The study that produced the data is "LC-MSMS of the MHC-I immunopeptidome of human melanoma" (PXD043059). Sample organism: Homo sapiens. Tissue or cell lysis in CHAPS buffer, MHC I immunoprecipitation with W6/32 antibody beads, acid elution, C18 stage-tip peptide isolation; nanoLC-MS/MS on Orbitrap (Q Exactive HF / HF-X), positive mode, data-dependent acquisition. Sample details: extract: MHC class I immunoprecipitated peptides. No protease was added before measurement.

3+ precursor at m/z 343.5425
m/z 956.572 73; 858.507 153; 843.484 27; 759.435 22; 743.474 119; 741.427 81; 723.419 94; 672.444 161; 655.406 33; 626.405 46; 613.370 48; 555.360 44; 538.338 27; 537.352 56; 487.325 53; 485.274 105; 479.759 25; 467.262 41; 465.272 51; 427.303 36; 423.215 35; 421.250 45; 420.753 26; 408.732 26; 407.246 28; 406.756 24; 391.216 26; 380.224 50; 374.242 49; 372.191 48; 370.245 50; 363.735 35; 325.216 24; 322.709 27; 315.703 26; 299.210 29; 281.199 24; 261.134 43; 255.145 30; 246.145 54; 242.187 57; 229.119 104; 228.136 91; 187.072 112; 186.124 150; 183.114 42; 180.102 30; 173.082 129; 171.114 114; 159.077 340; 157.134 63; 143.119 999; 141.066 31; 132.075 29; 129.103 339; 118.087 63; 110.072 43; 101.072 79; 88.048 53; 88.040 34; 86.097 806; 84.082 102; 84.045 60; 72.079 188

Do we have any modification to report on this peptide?
No, there is none to report.

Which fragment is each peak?
72.08: immonium V | 84.05: immonium Q-17 | 84.08: immonium K-17 | 86.10: immonium L/I | 88.04: immonium D | 101.07: immonium Q | 118.09: y1 | 143.12: a2 | 159.08: int(DA-28) | 171.11: b2 | 186.12: int(GK) | 187.07: int(DA) | 228.14: y2-18 | 229.12: y2-17 | 242.19: int(KI) | 246.15: y2 | 299.21: int(GKI) | 363.74: y7-17^2 | 370.25: int(IKQ) | 372.19: int(DAGK) | 374.24: y3 | 420.75: y8-18^2 | 421.25: y8-17^2 | 427.30: int(GKIK) | 487.33: y4 | 672.44: y6 | 743.47: y7 | 858.51: y8

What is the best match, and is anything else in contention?
GLDAGKIKQV - 99%